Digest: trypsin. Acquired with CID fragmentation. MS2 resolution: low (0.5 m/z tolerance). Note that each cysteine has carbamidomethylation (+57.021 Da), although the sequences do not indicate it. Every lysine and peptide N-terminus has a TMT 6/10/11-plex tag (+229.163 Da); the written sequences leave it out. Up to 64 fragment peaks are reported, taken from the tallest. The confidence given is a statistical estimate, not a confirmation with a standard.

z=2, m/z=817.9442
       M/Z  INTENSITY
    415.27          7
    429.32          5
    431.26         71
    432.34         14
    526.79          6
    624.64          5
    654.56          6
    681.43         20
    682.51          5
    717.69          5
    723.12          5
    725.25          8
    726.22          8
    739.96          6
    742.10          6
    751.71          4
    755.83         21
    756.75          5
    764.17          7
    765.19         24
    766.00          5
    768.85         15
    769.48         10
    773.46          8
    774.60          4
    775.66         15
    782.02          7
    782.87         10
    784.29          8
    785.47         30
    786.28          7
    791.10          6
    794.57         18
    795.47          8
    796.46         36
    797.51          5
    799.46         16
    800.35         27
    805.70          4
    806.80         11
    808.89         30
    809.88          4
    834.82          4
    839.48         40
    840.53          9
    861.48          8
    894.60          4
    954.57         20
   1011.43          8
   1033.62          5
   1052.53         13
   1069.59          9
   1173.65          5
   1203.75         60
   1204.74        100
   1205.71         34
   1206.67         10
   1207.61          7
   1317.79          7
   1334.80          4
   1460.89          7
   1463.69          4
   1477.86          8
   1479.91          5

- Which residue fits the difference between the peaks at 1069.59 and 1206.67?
  The step is 137.08; histidine (H) has residue mass 137.06 and matches it.

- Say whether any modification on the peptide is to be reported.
  No reportable modification.

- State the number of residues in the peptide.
  12 amino acid residues.

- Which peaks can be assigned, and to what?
  y7 at 839.48, y8 at 954.57, y9 at 1069.59, y10 at 1206.67, y11 at 1334.80, b2 at 429.32, b4 at 681.43, b5 at 796.46, b7 at 1052.53, b11 at 1460.89, y11-17 at 1317.79, precursor-18^2 at 808.89, b4 isotope at 682.51, b5 isotope at 797.51, y7 isotope at 840.53, y10 isotope at 1207.61

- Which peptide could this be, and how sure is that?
  1. AQHDDQQPVVLR (0.99)

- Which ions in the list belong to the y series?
  y7, y8, y9, y10 and y11.

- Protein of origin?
  Arf-GAP with Rho-GAP domain, ANK repeat and PH domain-containing protein 3 (ARAP3, Q8WWN8), residues 1323 to 1334.

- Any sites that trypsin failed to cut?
  No.